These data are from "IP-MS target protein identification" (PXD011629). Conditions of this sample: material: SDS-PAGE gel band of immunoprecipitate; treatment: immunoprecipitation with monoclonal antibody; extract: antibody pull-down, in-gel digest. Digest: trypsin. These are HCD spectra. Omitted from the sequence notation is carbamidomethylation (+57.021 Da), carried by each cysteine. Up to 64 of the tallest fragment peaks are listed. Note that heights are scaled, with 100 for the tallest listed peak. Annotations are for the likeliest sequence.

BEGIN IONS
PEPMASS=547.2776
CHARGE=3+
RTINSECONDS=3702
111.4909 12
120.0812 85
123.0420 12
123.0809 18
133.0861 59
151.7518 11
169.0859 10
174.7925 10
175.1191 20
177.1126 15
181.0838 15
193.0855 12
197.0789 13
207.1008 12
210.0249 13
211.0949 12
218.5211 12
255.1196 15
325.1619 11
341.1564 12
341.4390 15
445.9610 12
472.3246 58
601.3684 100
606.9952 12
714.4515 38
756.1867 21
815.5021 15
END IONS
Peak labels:
y1	175.12
y4	472.32
y5	601.37
y6	714.45
y7	815.50
imm F	120.08
Suggested sequence: DGFTSESTTLEALLR (prob. 0.90)
Monoisotopic mass: 1638.8101 Da; Mass error: +0.5 ppm; Share of listed intensity explained: 49%; Protein match: Zinc finger protein DPF3 (DPF3, Q92784); Location: 109-123; Protein's organism: Homo sapiens; Observed mass: 1638.811 Da